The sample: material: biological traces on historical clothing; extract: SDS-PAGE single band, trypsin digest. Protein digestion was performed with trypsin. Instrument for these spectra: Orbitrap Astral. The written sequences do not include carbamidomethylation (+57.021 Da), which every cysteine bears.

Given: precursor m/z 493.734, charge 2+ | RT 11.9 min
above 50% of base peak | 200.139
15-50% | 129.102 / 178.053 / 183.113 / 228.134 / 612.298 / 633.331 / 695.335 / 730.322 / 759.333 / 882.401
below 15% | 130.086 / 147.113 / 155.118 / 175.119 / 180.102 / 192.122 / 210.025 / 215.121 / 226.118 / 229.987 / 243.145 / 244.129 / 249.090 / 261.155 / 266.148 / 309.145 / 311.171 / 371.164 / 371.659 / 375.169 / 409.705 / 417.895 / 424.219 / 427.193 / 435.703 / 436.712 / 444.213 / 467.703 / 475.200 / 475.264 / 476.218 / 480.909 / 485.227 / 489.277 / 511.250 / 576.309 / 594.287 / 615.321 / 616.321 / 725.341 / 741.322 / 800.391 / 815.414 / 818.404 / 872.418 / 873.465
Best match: NLM(ox)TSYNK (99%)
Monoisotopic mass: 985.4539 Da
Fragment ions: 200.139 = a_2, 612.298 = y_5, 759.333 = y_6, 695.335 = y_6-CH4SO, 129.102 = y_1-H2O, 228.134 = b_2, 261.155 = y_2, 511.250 = y_4, 147.113 = y_1, 424.219 = y_3, 436.712 = y_7(2+), 476.218 = b_4, 371.164 = y_6-H2O(2+), 741.322 = y_6-H2O, 244.129 = y_2-NH3, 243.145 = y_2-H2O, 375.169 = b_3, 249.090 = internal M(ox)T, 872.418 = y_7, 311.171 = b_3-CH4SO, 594.287 = y_5-H2O, 130.086 = y_1-NH3, 371.659 = y_6-NH3(2+)